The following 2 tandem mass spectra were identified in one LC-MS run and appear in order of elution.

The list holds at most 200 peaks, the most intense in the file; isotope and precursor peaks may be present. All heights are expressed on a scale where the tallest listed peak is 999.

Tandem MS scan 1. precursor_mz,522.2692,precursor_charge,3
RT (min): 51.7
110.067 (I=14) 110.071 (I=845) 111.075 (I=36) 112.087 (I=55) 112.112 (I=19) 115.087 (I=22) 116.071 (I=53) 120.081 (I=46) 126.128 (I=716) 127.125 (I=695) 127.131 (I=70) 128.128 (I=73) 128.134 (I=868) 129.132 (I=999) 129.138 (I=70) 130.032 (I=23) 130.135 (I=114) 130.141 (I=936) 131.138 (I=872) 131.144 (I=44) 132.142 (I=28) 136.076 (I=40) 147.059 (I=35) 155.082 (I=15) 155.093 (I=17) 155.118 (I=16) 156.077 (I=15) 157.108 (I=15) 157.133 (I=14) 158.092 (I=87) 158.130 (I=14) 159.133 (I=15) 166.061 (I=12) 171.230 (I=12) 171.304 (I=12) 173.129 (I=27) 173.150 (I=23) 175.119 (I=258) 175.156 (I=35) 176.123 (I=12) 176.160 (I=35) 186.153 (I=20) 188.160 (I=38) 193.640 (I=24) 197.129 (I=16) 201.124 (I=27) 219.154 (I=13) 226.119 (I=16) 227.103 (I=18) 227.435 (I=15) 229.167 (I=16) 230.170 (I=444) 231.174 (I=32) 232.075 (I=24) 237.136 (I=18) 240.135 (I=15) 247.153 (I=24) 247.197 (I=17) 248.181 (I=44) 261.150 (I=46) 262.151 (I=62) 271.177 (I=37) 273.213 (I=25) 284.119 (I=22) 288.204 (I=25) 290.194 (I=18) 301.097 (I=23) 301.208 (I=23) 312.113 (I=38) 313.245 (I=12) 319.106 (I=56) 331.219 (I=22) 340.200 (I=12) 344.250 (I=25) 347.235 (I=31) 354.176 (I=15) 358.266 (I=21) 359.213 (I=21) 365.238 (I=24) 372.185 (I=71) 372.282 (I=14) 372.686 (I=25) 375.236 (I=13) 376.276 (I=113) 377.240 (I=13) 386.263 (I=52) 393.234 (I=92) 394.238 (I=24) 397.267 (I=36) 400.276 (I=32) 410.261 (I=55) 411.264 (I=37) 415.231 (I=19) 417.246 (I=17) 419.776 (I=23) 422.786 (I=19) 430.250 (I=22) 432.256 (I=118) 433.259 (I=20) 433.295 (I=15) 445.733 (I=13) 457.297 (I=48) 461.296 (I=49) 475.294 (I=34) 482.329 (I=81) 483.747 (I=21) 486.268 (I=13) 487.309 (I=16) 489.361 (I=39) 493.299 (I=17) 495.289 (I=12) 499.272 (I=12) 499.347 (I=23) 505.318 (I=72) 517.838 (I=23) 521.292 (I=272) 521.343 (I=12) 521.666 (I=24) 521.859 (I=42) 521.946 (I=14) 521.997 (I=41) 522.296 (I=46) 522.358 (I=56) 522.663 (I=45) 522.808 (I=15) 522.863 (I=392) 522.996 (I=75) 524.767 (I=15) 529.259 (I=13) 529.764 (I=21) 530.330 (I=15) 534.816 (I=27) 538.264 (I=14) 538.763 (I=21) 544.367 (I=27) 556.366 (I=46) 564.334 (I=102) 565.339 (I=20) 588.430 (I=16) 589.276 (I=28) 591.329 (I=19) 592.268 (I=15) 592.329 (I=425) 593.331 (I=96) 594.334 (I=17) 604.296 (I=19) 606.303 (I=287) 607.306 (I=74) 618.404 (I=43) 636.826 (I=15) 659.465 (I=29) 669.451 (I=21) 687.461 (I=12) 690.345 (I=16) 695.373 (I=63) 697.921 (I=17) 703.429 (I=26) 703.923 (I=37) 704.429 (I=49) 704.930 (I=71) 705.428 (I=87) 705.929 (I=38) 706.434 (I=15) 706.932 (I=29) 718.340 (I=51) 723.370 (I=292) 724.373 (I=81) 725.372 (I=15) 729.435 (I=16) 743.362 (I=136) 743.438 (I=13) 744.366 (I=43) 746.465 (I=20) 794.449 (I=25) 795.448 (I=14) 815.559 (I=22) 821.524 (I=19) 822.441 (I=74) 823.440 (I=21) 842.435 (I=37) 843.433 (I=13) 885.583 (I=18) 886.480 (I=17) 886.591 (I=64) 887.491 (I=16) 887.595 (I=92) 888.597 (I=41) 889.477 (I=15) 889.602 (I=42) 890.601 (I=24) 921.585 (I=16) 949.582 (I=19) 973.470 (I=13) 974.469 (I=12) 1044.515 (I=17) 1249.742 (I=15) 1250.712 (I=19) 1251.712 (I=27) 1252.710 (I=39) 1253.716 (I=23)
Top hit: [+229.1629]-YQAMVHC[+71.0371]GSIR, strong, 90%
Protein match: GTP-binding protein 1 (GTPBP1, O00178)
Location: 509-519
Assignments: 175.119 is y1 +R, 288.204 is y2 +I, 375.236 is y3 +S, 432.256 is y4 +G, 606.303 is y5 +C[+71.0371], 743.362 is y6 +H, 372.185 is y6++, 842.435 is y7 +V, 973.470 is y8 +M, 1044.515 is y9 +A, 393.234 is b1 +[+229.1629]-Y, 592.329 is b3 +QA, 723.370 is b4 +M, 822.441 is b5 +V, 157.108 is y1-H2O, 158.092 is y1-NH3, 271.177 is y2-NH3, 415.231 is y4-NH3, 589.276 is y5-NH3, 365.238 is a1, 493.299 is a2, 564.334 is a3, 695.373 is a4, 794.449 is a5, 173.129 is int(SI-CO), 201.124 is int(SI), 232.075 is int(C[+71.0371]G), 237.136 is int(VH), 284.119 is int(HC[+71.0371]-CO), 301.097 is int(C[+71.0371]GS-H2O), 312.113 is int(HC[+71.0371]), 319.106 is int(C[+71.0371]GS), 110.071 is immonium H, 112.087 is immonium R-NH3, 136.076 is immonium Y, 230.170 is intact tag, 126.128 is tag reporter, 127.125 is tag reporter, 127.131 is tag reporter, 128.128 is tag reporter, 128.134 is tag reporter, 129.132 is tag reporter, 129.138 is tag reporter, 130.135 is tag reporter, 130.141 is tag reporter, 131.138 is tag reporter, 131.144 is tag reporter, 111.075 is immonium H 13C, 132.142 is tag reporter 13C, 176.123 is y1 13C, 231.174 is intact tag 13C, 372.686 is y6++ 13C, 394.238 is b1 13C, 433.259 is y4 13C, 565.339 is a3 13C, 593.331 is b3 13C, 594.334 is b3 13C2, 607.306 is y5 13C, 724.373 is b4 13C, 725.372 is b4 13C2, 744.366 is y6 13C, 795.448 is a5 13C, 823.440 is b5 13C, 843.433 is y7 13C, 974.469 is y8 13C
Probably mixed in: (+229.16)-RLPPQQIEK(+229.16) (3+, m/z 523.00): 376.276 is y1, 505.318 is y2, 618.404 is y3, 746.465 is y4, 821.524 is b5, 949.582 is b6

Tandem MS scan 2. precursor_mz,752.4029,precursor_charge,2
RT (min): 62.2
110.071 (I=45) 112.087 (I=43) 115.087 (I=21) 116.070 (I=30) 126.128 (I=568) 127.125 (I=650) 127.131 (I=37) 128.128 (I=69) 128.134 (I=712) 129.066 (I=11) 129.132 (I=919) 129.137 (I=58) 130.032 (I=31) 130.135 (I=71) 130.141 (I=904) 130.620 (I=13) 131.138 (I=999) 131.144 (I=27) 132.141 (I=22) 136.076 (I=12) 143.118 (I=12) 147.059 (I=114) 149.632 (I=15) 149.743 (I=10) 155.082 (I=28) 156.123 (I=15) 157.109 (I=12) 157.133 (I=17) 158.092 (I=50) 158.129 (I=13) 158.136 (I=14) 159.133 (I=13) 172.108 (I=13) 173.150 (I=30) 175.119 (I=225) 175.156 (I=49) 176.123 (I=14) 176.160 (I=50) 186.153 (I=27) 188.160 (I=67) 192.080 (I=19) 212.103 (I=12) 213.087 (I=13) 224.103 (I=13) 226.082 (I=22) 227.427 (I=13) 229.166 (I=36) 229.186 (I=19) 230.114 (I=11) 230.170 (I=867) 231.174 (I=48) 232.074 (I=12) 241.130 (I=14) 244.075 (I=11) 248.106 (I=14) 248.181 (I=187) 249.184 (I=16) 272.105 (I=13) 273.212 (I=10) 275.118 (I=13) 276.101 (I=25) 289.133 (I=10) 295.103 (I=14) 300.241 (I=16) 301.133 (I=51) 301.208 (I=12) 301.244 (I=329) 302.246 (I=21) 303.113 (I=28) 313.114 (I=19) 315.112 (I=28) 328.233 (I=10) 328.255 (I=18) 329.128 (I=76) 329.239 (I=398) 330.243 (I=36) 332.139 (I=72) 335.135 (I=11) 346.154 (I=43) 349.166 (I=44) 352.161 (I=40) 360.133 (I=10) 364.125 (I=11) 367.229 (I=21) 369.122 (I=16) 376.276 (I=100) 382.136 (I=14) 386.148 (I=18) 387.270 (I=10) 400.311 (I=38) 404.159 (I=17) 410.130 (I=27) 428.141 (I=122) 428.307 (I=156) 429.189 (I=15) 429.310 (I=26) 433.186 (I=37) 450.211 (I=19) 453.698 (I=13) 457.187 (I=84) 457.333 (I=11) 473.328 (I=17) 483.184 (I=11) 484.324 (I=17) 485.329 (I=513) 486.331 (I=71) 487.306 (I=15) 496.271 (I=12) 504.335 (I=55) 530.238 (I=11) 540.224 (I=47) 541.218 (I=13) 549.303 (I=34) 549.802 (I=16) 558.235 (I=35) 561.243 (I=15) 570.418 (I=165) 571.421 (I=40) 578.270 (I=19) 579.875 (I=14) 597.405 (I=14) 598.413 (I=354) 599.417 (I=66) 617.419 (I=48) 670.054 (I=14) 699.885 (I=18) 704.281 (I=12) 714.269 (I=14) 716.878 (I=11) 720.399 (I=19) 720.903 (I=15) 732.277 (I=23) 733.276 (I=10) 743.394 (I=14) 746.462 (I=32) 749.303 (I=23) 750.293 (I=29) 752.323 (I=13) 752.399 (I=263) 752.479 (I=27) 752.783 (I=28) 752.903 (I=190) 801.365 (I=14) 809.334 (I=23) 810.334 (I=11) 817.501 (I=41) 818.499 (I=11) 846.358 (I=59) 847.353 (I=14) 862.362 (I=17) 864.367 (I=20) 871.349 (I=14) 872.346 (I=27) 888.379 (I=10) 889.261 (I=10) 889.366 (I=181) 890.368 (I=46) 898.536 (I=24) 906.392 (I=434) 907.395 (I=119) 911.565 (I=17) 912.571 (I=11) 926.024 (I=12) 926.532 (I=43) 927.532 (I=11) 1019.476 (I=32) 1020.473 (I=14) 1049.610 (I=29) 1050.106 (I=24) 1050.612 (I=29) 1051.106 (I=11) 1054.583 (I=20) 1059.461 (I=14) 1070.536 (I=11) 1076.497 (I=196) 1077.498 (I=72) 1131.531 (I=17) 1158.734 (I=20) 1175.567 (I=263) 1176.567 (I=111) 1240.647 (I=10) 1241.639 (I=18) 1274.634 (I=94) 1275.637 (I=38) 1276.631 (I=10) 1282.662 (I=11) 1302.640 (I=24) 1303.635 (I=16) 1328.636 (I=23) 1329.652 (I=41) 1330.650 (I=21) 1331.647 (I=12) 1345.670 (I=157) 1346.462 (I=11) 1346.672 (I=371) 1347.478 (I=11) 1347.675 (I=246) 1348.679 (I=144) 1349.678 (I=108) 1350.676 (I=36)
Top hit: [+229.1629]-VVGIPGC[+71.0371]QTC[+71.0371]R, strong, 90%
Protein match: Bone marrow proteoglycan (PRG2, P13727)
Location: 98-108
Assignments: 175.119 is y1 +R, 349.166 is y2 +C[+71.0371], 450.211 is y3 +T, 578.270 is y4 +Q, 809.334 is y6 +GC[+71.0371], 906.392 is y7 +P, 453.698 is y7++, 1019.476 is y8 +I, 1076.497 is y9 +G, 1175.567 is y10 +V, 329.239 is b1 +[+229.1629]-V, 428.307 is b2 +V, 485.329 is b3 +G, 598.413 is b4 +I, 926.532 is b7 +PGC[+71.0371], 1054.583 is b8 +Q, 157.109 is y1-H2O, 158.092 is y1-NH3, 332.139 is y2-NH3, 433.186 is y3-NH3, 561.243 is y4-NH3, 888.379 is y7-H2O, 889.366 is y7-NH3, 530.238 is y9-NH3++, 301.244 is a1, 400.311 is a2, 457.333 is a3, 570.418 is a4, 898.536 is a7, 743.394 is precursor-H2O++, 752.399 is precursor++, 155.082 is int(PG), 212.103 is int(QT-H2O), 230.114 is int(QT), 232.074 is int(GC[+71.0371]), 248.106 is int(TC[+71.0371]-CO), 275.118 is int(C[+71.0371]Q-CO), 276.101 is int(TC[+71.0371]), 303.113 is int(C[+71.0371]Q), 329.128 is int(PGC[+71.0371]), 360.133 is int(GC[+71.0371]Q), 386.148 is int(C[+71.0371]QT-H2O), 404.159 is int(C[+71.0371]QT), 457.187 is int(PGC[+71.0371]Q), 558.235 is int(PGC[+71.0371]QT), 732.277 is int(PGC[+71.0371]QTC[+71.0371]), 112.087 is immonium R-NH3, 230.170 is intact tag, 126.128 is tag reporter, 127.125 is tag reporter, 127.131 is tag reporter, 128.128 is tag reporter, 128.134 is tag reporter, 129.132 is tag reporter, 129.137 is tag reporter, 130.135 is tag reporter, 130.141 is tag reporter, 131.138 is tag reporter, 131.144 is tag reporter, 132.141 is tag reporter 13C, 176.123 is y1 13C, 231.174 is intact tag 13C, 302.246 is a1 13C, 330.243 is b1 13C, 429.310 is b2 13C, 486.331 is b3 13C, 571.421 is a4 13C, 599.417 is b4 13C, 733.276 is int(PGC[+71.0371]QTC[+71.0371]) 13C, 752.903 is precursor++ 13C, 810.334 is y6 13C, 890.368 is y7-NH3 13C, 907.395 is y7 13C, 927.532 is b7 13C, 1020.473 is y8 13C, 1077.498 is y9 13C, 1176.567 is y10 13C

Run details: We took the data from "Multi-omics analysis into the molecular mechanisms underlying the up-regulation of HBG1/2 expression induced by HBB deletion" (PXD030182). Source species: Homo sapiens. The study asks how homozygous knockout of HBB in the human erythroid progenitor cell line HUDEP2 leads to up-regulation of HBG1/2 (fetal globin). Wild-type and HBB-knockout cells (three biological replicates each) were compared by ATAC-seq, RNA-seq, TMT-labelled proteomics and TiO2-enriched phosphoproteomics. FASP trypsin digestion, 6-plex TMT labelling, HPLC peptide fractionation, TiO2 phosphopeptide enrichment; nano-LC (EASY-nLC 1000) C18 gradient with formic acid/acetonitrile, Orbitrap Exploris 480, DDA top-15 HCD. Conditions of this sample: strain: HUDEP2; material: cells; mixed conditions: wild type and HBB knockout. Enzyme used for proteolysis: trypsin. Fragmentation by HCD.